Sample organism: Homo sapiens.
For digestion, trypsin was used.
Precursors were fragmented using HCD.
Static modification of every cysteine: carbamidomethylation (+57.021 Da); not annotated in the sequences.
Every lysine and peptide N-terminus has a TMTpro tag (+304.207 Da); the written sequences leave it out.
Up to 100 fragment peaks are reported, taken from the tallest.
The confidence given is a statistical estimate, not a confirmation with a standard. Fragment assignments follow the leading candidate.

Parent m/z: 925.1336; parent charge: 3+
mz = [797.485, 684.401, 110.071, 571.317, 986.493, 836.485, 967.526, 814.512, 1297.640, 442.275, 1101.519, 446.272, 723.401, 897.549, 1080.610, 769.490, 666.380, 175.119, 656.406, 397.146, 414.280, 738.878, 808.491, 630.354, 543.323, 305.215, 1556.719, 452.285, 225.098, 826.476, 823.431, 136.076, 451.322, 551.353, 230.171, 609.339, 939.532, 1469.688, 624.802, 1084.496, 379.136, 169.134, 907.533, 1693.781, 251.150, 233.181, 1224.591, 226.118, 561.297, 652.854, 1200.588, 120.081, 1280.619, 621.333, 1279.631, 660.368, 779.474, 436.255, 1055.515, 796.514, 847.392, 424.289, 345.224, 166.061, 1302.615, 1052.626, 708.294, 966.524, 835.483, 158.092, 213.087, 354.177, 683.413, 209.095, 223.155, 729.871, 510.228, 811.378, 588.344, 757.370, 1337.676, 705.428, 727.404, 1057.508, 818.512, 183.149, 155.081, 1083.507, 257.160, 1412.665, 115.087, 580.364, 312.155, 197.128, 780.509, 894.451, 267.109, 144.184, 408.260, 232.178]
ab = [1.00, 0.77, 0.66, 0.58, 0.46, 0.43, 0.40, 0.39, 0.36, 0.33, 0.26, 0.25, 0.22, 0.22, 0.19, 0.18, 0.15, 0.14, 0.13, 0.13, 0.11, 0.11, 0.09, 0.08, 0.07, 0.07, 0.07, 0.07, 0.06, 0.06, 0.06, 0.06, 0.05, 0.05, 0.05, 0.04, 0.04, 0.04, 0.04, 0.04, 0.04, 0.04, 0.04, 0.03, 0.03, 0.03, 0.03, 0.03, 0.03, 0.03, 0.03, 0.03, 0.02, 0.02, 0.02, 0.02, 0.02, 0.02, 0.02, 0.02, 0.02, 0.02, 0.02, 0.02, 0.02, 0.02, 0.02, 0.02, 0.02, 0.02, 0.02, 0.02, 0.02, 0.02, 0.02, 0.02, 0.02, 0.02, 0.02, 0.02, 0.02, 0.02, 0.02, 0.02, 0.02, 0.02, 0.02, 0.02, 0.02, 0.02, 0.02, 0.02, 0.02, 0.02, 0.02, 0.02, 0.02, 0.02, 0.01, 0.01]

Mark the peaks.
immonium H (110.071), y8 (986.493), b5 (836.485), b6 (967.526), y11 (1297.640), y9 (1101.519), y4 (446.272), b4 (723.401), b7 (1080.610), b3 (666.380), y1 (175.119), HSGD internal (397.146), b11^2+ (738.878), a5 (808.491), whole tag (305.215), y14 (1556.719), b1 (452.285), HS internal (225.098), y7 (823.431), immonium Y (136.076), b2 (551.353), b8^2+ (609.339), a6 (939.532), y13 (1469.688), y9-NH3 (1084.496), PV-CO internal (169.134), y15 (1693.781), IH internal (251.150), y5 (561.297), b9^2+ (652.854), y10 (1200.588), immonium F (120.081), y11-NH3 (1280.619), y11-H2O (1279.631), y6 (660.368), y15^2+ (847.392), a1 (424.289), y3 (345.224), y1-NH3 (158.092), DP internal (213.087), IH-CO internal (223.155), b11-H2O^2+ (729.871), b16^2+ (1057.508), y9-H2O (1083.507), y2-NH3 (257.160), y12 (1412.665), DPV internal (312.155), PV internal (197.128), b14^2+ (894.451)

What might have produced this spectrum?
FVDGLMIHSGDPVN[+0.9840]YYVDTAVR, high

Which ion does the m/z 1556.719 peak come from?
The peak at m/z 1556.719 is assigned to y14, which represents the last 14 residues (SGDPVNYYVDTAVR), charge 1+.